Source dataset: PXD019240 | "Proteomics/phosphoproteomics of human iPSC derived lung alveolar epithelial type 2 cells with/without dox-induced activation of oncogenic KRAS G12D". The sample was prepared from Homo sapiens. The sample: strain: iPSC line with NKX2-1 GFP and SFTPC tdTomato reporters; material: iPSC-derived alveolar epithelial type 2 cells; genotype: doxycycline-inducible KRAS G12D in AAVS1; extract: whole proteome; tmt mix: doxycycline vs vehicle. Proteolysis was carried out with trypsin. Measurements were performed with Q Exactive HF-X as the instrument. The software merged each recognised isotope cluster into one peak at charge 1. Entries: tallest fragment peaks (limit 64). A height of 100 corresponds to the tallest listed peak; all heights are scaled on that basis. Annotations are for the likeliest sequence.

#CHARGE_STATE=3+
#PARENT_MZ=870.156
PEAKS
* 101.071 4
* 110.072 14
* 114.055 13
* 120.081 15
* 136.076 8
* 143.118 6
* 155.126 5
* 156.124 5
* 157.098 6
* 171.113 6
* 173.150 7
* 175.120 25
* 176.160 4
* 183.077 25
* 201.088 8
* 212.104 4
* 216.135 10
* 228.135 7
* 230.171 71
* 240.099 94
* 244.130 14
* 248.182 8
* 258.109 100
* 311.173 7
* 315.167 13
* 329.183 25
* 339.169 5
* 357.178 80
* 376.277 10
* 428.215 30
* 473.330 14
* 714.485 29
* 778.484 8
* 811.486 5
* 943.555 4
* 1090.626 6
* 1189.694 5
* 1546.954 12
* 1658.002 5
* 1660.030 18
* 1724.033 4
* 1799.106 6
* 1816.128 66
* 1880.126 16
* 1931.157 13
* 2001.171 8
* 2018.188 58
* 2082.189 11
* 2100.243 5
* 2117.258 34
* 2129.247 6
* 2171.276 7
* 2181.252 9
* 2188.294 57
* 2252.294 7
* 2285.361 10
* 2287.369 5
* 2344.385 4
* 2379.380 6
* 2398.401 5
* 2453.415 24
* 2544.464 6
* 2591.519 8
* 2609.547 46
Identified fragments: b3 258.11, b3-H2O 240.10, b4 357.18, tag ion 230.17, y12-CH4SO 1816.13, y14-CH4SO 2018.19, y16-CH4SO 2188.29, y15-CH4SO 2117.26, b5 428.22, y4-CH4SO 714.49, a4 329.18, y1 175.12, b2-H2O 183.08, y10-CH4SO 1660.03, y12 1880.13, immonium F 120.08, int. SGV 244.13, b1 114.06, y13-CH4SO 1931.16, int. SGVA 315.17, y9-CH4SO 1546.95, y14 2082.19, y15 2181.25, y4 778.48, b2 201.09, int. GVA 228.14, y16 2252.29, y7-CH4SO 1090.63, y17-CH4SO 2287.37, b4-H2O 339.17, y8-CH4SO 1189.69, y18-CH4SO 2344.39, y6-CH4SO 943.56, y10 1724.03
Proposed sequence: [Acetyl]-ASGVAVSDGVIK[TMT6plex]VFNDM[Oxidation]K[TMT6plex]VR (prob. 99%)
Modifications: acetylation on the N-terminus, a TMT 6/10/11-plex tag on K12, oxidation on M17 and a TMT 6/10/11-plex tag on K18 | Calculated monoisotopic mass: 2607.4460 Da | Matched intensity: 77% | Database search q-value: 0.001 | From protein: Cofilin-1 (CFL1, P23528) | Protein's organism: Homo sapiens | Residues whose order the peaks leave open: S7-D8, G9-V10, I11-D16, M17-V19